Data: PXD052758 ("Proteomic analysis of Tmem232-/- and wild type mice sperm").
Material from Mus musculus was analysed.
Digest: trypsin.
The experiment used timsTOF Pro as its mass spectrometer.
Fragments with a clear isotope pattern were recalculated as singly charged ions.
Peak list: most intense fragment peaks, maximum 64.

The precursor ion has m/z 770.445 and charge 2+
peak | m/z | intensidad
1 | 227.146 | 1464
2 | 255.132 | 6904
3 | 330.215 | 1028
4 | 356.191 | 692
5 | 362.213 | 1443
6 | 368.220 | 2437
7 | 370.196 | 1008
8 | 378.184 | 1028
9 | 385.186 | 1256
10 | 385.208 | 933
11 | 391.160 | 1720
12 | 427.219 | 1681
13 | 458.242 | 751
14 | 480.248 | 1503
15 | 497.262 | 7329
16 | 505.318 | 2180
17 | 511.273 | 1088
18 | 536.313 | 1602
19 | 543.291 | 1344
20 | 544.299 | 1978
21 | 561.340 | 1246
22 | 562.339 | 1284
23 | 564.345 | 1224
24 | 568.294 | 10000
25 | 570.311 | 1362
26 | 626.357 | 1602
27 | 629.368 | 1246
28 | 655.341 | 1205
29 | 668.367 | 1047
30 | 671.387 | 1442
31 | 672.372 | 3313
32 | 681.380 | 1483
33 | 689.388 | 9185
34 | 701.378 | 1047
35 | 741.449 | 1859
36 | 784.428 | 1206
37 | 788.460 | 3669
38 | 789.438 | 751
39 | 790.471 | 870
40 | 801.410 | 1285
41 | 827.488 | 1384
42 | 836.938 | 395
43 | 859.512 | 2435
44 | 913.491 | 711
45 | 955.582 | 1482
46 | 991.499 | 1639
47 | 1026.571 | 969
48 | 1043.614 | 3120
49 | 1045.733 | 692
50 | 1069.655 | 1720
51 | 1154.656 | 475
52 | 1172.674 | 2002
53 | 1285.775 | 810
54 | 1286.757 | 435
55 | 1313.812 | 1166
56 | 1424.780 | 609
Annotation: 255.13 is b2, 356.19 is int. AVQG, 368.22 is b3, 385.21 is int. EAIA, 497.26 is b4, 561.34 is y5, 568.29 is b5, 672.37 is y6-NH3, 681.38 is b6, 689.39 is y6, 788.46 is y7, 859.51 is y8, 1043.61 is y10, 1154.66 is y11-H2O, 1172.67 is y11, 1285.78 is y12
Putative peptide: [Delta:H(2)C(2)]-VEIEAIAVQGPFIK
Chance of being right: 90%
Mods: an acetaldehyde adduct on the N-terminus
Calculated monoisotopic mass: 1538.8708 Da
Matched intensity: 53%
Cleavages seen: 8 of 13
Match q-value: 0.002
Source protein: 2-iminobutanoate/2-iminopropanoate deaminase (Rida, P52760)
Observed mass: 1538.875 Da
Order not shown by the fragments: V1-E2, G10-K14